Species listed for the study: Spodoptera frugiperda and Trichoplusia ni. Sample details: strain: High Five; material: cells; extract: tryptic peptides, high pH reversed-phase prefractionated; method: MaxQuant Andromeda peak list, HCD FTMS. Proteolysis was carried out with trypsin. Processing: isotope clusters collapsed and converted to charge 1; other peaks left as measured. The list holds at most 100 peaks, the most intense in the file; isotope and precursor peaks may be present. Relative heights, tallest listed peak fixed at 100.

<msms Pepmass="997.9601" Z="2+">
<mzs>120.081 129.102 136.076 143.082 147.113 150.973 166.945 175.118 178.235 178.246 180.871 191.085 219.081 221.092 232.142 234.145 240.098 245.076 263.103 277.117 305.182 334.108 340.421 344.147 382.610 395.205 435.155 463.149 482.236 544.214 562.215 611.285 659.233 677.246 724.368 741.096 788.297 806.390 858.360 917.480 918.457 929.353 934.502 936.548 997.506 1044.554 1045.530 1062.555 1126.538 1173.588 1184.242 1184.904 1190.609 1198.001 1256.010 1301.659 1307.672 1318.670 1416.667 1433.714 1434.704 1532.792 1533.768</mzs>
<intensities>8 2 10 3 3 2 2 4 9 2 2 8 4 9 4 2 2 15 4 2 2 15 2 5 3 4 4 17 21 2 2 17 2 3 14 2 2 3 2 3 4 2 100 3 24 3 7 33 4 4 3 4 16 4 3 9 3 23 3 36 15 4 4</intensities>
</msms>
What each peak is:
934.50: y(8)
1433.71: y(12)
1062.56: y(9)
1318.67: y(11)
482.24: y(4)
463.15: b(4)
611.29: y(5)
1190.61: y(10)
334.11: b(3)
245.08: DE internal
724.37: y(6)
136.08: Y immonium
1301.66: y(11)-NH3
221.09: YG internal
191.09: a(2)
1045.53: y(9)-NH3
344.15: DEV internal
1532.79: y(13)
219.08: b(2)
175.12: y(1)
232.14: y(2)
1173.59: y(10)-NH3
435.16: a(4)
395.21: y(3)
677.25: b(6)
1416.67: y(12)-NH3
917.48: y(8)-NH3
1044.55: y(9)-H2O
544.21: b(5)-H2O
562.22: b(5)
659.23: b(6)-H2O
Best hit: SMDEVDQQQPLLESYGR (prob. 99%)
Mods: none
Theoretical neutral mass: 1993.9051 Da
Precursor mass error: +0.3 ppm
Bond coverage: 14 of 16
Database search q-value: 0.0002
Species: Trichoplusia ni
Observed mass: 1993.906 Da